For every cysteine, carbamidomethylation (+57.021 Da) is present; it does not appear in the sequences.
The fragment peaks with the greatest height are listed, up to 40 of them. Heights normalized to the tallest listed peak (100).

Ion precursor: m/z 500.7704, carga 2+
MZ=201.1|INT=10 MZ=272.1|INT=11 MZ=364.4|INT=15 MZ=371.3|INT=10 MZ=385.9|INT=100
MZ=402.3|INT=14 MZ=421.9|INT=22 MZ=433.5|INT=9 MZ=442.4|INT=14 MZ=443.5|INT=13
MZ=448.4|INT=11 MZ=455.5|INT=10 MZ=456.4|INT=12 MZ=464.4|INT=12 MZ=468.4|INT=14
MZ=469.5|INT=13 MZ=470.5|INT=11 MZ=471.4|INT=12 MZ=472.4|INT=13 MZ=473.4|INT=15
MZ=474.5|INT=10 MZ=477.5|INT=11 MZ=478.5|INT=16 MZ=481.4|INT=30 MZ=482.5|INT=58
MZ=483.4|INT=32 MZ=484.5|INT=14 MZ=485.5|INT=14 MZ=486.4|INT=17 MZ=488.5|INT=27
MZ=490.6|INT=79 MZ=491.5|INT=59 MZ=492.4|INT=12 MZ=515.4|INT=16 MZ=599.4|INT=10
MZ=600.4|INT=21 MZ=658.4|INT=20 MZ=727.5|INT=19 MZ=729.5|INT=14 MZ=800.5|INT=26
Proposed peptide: AEAAE[Methyl]INLR
Estimated confidence: 0.90
Backbone bonds with an ion: 5 of 8
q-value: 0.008
Neutral mass: 999.526 Da
Residues whose order the peaks leave open: A1-E2, N7-R9
Assigned peaks:
b2 201.1
b3 272.1
y3 402.3
b5 486.4
y4 515.4
b6 599.4
y5 658.4
y6 729.5
y7 800.5

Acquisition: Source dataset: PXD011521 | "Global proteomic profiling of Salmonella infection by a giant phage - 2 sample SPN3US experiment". The peptides come from proteins digested with trypsin. Spectrometer: LTQ Orbitrap Velos. Fragment masses are of low resolution, good to about 0.5 m/z.